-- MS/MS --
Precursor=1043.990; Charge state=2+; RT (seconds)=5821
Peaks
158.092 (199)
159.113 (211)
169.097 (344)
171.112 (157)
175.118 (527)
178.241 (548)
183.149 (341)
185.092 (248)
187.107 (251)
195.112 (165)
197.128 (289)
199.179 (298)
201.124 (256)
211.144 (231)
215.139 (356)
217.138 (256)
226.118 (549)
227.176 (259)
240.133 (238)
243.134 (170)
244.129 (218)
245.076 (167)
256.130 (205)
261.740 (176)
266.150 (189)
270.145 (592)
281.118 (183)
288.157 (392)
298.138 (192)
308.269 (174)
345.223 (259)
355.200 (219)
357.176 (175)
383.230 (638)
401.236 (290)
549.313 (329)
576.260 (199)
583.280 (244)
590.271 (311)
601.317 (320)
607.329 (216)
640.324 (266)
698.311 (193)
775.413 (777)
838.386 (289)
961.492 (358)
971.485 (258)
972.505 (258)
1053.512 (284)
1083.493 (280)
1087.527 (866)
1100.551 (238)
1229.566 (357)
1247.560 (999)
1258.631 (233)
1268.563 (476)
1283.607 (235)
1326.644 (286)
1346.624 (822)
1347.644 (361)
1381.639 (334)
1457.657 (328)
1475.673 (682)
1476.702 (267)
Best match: SVTLLEVC(cam)GS(ph)WPEGFGLR (99%)
Modified residues: carbamidomethylation on C8 and phosphorylation on S10 | Molecular formula: C90H140N23O30PS | Explained intensity: 49% | Backbone bonds with an ion: 8 of 17 | Neutral mass: 2085.965 Da | Residues whose order the peaks leave open: S1-V2, L5-S10, P12-E13, G14-F15, G16-L17
Peak labels:
  158.092 y1-NH3
  159.113 a2
  169.097 b2-H2O
  171.112 int(GL)
  175.118 y1
  187.107 b2
  197.128 int(TL-H2O)
  199.179 int(LL-CO)
  201.124 int(VT)
  215.139 int(TL)
  227.176 int(LL)
  243.134 int(LE)
  270.145 b3-H2O
  288.157 b3
  345.223 y3
  383.230 b4-H2O
  401.236 b4
  549.313 y5
  775.413 y7
  961.492 y8
  1087.527 y10-H3PO4
  1247.560 y11-H3PO4
  1346.624 y12-H3PO4
  1475.673 y13-H3PO4

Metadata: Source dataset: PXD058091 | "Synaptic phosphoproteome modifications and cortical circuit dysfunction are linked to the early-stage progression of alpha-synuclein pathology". Sample origin: Mus musculus. The sample: strain: C57; material: sensorimotor cortex homogenate; treatment: alpha-synuclein preformed fibrils; time: 3 months post-injection; extract: phosphopeptide enrichment (PolyMAC). Protein digestion was performed with trypsin. Instrument: Orbitrap Fusion Lumos (fragmentation by HCD).